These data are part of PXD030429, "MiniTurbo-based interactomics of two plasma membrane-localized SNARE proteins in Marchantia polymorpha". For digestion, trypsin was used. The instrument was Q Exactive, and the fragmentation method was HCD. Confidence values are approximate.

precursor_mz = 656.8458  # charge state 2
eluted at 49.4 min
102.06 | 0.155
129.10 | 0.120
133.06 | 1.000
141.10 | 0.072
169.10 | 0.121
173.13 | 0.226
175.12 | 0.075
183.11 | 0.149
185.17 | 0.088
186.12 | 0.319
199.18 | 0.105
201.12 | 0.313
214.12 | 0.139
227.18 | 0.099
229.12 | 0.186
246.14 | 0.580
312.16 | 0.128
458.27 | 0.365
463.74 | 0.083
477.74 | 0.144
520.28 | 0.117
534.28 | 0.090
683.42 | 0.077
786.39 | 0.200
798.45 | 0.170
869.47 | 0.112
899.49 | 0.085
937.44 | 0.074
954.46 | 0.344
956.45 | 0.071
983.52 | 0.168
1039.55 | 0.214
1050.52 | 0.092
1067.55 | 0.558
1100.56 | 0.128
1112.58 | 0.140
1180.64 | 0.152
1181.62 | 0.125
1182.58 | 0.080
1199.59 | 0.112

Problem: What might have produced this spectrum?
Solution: LSENADRPAILN
Posterior probability: 0.99

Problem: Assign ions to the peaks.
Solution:
mz,ion
102.06,imm(E)
133.06,y1
141.10,int. PA-CO
169.10,int. PA
173.13,a2
183.11,b2-H2O
199.18,int. IL-CO
201.12,b2
227.18,int. IL
229.12,y2-NH3
246.14,y2
312.16,b3-H2O
477.74,b9^2
534.28,b10^2
683.42,y6
798.45,y7
937.44,b9-NH3
954.46,b9
983.52,y9
1039.55,a10
1050.52,b10-NH3
1067.55,b10
1112.58,y10
1180.64,b11
1182.58,y11-NH3

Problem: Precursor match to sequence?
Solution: Expected m/z 656.8464; deviation -0.9 ppm.

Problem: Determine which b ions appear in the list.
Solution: b2, b9, b10 and b11.

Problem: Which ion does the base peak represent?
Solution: You are looking at y1 at m/z 133.06, which corresponds to the last residue (N), charge 1+.